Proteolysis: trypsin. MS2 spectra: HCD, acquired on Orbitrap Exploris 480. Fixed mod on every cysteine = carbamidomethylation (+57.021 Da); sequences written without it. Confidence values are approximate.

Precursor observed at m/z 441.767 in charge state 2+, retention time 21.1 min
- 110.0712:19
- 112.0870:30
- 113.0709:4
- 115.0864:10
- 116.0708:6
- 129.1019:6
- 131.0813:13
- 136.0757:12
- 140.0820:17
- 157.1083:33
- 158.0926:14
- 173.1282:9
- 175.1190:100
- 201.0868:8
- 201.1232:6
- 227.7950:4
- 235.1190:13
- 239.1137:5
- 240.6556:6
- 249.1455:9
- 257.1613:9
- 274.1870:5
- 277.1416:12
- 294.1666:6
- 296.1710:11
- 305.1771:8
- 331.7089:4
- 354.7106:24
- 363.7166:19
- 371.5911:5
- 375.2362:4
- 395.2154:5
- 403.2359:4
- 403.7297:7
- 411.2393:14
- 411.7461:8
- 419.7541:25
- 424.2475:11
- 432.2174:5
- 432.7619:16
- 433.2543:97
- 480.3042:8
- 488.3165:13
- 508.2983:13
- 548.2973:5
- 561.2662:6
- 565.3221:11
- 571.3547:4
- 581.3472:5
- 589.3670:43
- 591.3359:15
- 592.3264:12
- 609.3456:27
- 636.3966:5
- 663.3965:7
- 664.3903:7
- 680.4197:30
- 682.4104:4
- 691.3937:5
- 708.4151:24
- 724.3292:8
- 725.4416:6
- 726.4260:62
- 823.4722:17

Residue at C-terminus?
Arginine [R].

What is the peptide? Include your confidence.
RHTLTVR 0.99

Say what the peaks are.
y1 (175.1190); y2 (274.1870); y3 (375.2362); y4 (488.3165); y5 (589.3670); y6 (726.4260); y6^2 (363.7166); b2 (294.1666); b3 (395.2154); b4 (508.2983); b5 (609.3456); b5^2 (305.1771); b6 (708.4151); b6^2 (354.7106); y1-H2O (157.1083); y1-NH3 (158.0926); y2-NH3 (257.1613); y5-H2O (571.3547); b2-NH3 (277.1416); b5-H2O (591.3359); b5-NH3 (592.3264); b5-H2O^2 (296.1710); b6-NH3 (691.3937); a4 (480.3042); a6 (680.4197); p-H2O^2 (432.7619); p-NH3^2 (433.2543); int(TV-CO) (173.1282); int(TV) (201.1232); int(HT) (239.1137); Imm-H (110.0712); Imm-R-NH3 (112.0870)

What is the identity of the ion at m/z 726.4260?
The m/z 726.4260 peak is y6, meaning the last 6 residues (HTLTVR), charge 1+.

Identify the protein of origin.
Myosin-binding protein C, cardiac-type (Mybpc3, O70468), residues 63 to 69.

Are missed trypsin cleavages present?
1, on the C-terminal side of R1.

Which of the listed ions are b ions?
b2, b3, b4, b5 and b6.